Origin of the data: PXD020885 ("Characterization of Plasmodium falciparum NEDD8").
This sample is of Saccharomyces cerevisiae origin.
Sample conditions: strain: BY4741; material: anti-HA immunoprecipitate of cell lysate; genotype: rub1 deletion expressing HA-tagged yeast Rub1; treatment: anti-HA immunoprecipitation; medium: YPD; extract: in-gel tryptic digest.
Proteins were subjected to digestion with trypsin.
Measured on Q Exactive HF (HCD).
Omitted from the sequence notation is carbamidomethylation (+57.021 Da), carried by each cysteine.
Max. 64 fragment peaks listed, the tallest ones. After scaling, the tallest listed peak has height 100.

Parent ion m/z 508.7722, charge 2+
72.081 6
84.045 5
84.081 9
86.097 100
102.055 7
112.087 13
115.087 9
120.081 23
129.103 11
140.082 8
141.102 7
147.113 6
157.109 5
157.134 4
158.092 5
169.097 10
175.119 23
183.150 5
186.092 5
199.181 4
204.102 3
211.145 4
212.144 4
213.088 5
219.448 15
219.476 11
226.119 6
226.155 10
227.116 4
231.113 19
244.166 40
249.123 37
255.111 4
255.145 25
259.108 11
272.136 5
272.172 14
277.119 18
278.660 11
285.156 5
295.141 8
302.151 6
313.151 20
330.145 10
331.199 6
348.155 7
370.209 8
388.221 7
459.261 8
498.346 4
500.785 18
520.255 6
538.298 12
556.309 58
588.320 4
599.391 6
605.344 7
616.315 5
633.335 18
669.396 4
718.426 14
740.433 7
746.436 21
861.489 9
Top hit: EFALPAGSPK
Assignment confidence: 0.99
Other candidates: none close
PTMs: none
Chemical formula: C47H73N11O14
Monoisotopic mass: 1015.5338 Da
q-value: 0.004
Termini: one end was not made by the enzyme
Residues the ladder does not order: E1-F2
Peaks accounted for: 147.113 -> y1, 244.166 -> y2, 331.199 -> y3, 388.221 -> y4, 459.261 -> y5, 556.309 -> y6, 278.660 -> y6(2+), 669.396 -> y7, 740.433 -> y8, 277.119 -> b2, 348.155 -> b3, 129.103 -> y1-H2O, 226.155 -> y2-H2O, 370.209 -> y4-H2O, 538.298 -> y6-H2O, 259.108 -> b2-H2O, 330.145 -> b3-H2O, 102.055 -> a1, 249.123 -> a2, 141.102 -> internal PA-CO, 169.097 -> internal PA, 183.150 -> internal LP-CO, 211.145 -> internal LP, 226.119 -> internal PAG, 313.151 -> internal PAGS, 84.045 -> imm E-H2O, 84.081 -> imm K-NH3, 86.097 -> imm L/I, 120.081 -> imm F